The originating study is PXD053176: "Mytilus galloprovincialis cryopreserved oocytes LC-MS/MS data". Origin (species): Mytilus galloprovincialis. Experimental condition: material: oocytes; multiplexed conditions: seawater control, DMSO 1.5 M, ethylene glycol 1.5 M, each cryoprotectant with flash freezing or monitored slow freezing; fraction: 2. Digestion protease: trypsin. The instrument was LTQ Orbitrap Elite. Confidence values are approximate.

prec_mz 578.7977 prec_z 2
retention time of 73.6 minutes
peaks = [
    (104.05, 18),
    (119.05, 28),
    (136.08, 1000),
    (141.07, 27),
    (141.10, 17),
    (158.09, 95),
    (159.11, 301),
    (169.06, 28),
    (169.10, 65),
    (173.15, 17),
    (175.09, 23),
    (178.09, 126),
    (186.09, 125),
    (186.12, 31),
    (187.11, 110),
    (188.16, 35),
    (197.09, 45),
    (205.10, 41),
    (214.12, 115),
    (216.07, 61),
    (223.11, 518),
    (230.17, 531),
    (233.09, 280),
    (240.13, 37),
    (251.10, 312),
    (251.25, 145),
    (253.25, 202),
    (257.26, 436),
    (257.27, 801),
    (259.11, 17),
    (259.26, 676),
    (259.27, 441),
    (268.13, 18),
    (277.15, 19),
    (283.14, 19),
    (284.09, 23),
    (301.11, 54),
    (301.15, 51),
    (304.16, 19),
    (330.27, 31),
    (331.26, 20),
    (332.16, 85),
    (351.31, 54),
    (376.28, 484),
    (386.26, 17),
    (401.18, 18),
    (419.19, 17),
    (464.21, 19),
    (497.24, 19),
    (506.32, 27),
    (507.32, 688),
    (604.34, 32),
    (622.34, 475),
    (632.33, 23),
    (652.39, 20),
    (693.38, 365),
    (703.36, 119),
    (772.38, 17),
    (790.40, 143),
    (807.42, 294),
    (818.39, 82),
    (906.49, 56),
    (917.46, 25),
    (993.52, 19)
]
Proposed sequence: YSVNADMK(+229.16), 0.99
Chemical formula: C47[13C]4H82N11[15N]O16S
Monoisotopic mass: 1155.5797 Da
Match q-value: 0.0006
Neutral mass: 1155.581 Da
Order not shown by the fragments: none
Fragment matches: 104.05 is imm(M); 136.08 is imm(Y); 158.09 is internal NA-CO; 159.11 is internal SV-CO; 169.10 is internal SV-H2O; 186.09 is internal NA; 186.12 is internal VN-CO; 187.11 is internal SV; 214.12 is internal VN; 223.11 is a2; 230.17 is tag ion; 233.09 is b2-H2O; 251.10 is b2; 283.14 is internal SVN-H2O; 301.11 is internal NAD; 301.15 is internal SVN; 332.16 is b3-H2O; 376.28 is y1; 464.21 is b4; 507.32 is y2; 604.34 is y3-H2O; 622.34 is y3; 693.38 is y4; 790.40 is y5-NH3; 807.42 is y5; 906.49 is y6; 993.52 is y7